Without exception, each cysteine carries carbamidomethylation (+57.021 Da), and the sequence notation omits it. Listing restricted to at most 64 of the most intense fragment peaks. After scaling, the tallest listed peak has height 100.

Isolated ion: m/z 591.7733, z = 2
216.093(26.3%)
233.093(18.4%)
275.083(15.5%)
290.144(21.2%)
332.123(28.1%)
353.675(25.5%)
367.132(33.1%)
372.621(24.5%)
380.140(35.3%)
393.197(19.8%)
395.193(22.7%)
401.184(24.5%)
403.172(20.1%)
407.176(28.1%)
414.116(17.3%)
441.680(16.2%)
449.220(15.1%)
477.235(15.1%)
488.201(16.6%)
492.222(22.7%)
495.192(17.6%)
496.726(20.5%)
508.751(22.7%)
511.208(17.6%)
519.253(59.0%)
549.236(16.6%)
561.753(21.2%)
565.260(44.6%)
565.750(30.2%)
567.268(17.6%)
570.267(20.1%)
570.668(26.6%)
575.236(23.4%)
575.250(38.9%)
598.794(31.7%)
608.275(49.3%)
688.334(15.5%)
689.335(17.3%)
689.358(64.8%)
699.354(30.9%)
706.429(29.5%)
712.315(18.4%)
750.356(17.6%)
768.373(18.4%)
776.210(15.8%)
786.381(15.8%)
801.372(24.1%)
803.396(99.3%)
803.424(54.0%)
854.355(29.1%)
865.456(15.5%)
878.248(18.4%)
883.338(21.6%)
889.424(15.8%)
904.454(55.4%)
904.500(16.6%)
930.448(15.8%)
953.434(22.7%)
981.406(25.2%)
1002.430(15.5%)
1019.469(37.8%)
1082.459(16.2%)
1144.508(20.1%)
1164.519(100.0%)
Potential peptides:
  YDTNVATQDR - 0.99
Mods: none
Monoisotopic mass: 1181.5313 Da
Mass error: +0.6 ppm
Explained intensity: 28%
Backbone bonds with an ion: 6 of 9
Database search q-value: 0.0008
Protein match: Beta-barrel porin type 2 (CCNA_00162, A0A0H3C3X1)
Peptide ends: one end was not made by the enzyme
Order taken from the database: V5-A6, T7-Q8, D9-R10
Assignments: 290.144 (y2); 519.253 (y4); 689.358 (y6); 803.396 (y7); 904.454 (y8); 1019.469 (y9); 380.140 (b3); 401.184 (y3-17); 786.381 (y7-17); 393.197 (y7-18(2+)); 1002.430 (y9-17); 575.250 (b5-18)

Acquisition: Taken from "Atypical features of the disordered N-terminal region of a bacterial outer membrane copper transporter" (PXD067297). Source species: Caulobacter vibrioides NA1000. Experimental condition: strain: NA1000; medium: PYE. Proteolytic enzyme: trypsin. The instrument in this experiment was timsTOF Pro.